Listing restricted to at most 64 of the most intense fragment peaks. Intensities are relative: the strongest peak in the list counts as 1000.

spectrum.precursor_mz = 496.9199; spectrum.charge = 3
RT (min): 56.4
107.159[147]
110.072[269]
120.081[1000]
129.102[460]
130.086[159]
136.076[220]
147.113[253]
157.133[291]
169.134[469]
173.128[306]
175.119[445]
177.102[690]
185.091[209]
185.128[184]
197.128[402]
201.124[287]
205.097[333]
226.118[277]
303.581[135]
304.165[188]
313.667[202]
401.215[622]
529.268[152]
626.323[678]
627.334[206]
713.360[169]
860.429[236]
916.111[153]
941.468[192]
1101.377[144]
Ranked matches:
- GFVEPVFSPQPER [99%]
Mods: none; Elemental formula: C69H101N17O20; Calculated monoisotopic mass: 1487.7409 Da; Residues whose order the peaks leave open: G1-F2, E4-V6, P11-E12
Interpreted peaks: 120.081 -> immonium F, 169.134 -> internal PV-CO, 175.119 -> y1+, 177.102 -> a2+, 185.091 -> internal SP, 197.128 -> internal PV, 205.097 -> b2+, 226.118 -> internal PQ, 304.165 -> b3+, 313.667 -> y5++, 401.215 -> y3+, 529.268 -> y4+, 626.323 -> y5+, 713.360 -> y6+, 860.429 -> y7+, 941.468 -> y8-H2O+

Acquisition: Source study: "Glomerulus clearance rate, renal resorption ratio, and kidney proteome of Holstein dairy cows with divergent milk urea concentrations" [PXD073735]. The material is from Bos taurus. Experimental condition: strain: German Holstein; material: kidney cortex and medulla; medium: total mixed ration, 15% crude protein. Proteins were cut into peptides with trypsin. Data acquired on Q Exactive HF.